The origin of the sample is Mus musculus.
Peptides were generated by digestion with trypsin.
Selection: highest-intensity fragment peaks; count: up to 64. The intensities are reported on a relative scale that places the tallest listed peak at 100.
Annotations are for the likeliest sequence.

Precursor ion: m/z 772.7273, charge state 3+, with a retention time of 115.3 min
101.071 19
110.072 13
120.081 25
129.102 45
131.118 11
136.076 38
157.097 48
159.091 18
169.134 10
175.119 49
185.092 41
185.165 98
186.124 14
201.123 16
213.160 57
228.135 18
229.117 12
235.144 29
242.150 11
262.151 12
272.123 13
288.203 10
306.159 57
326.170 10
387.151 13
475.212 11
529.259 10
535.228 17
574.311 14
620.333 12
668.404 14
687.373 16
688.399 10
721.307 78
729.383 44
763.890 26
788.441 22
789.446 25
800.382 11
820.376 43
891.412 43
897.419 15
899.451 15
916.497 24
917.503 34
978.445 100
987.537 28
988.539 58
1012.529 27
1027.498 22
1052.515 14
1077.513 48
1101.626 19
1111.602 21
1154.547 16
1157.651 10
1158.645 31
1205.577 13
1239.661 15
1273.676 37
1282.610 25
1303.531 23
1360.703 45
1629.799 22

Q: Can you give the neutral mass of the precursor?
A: 2315.160 Da = 3 × (m/z − 1.00728).

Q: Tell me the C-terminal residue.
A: That is arginine (R).

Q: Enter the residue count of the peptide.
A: Peptide length = 21 residues.

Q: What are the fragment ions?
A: y(1) 175.119, y(2) 306.159, y(4) 535.228, y(5) 721.307, y(6) 820.376, y(7) 891.412, y(8) 978.445, y(9) 1077.513, y(10) 1205.577, y(14) 1629.799, y(19)^2+ 1052.515, b(2) 213.160, b(7) 687.373, b(10) 1012.529, b(11) 1111.602, b(12) 1239.661, b(12)^2+ 620.333, y(16)-17^2+ 899.451, a(2) 185.165, GK internal 186.124, LS internal 201.123, VQ internal 228.135, VE internal 229.117, PVE internal 326.170, imm Q 101.071, imm W 159.091

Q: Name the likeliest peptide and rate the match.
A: VLSDSGKPVEVQVSAVWNDMR (secure)

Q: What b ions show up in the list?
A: b2, b7, b10, b11 and b12.

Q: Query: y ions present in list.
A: y1, y2, y4, y5, y6, y7, y8, y9, y10, y14 and y19.

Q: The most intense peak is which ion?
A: At m/z 978.445: y(8), corresponding to the last 8 residues (SAVWNDMR), charge 1+.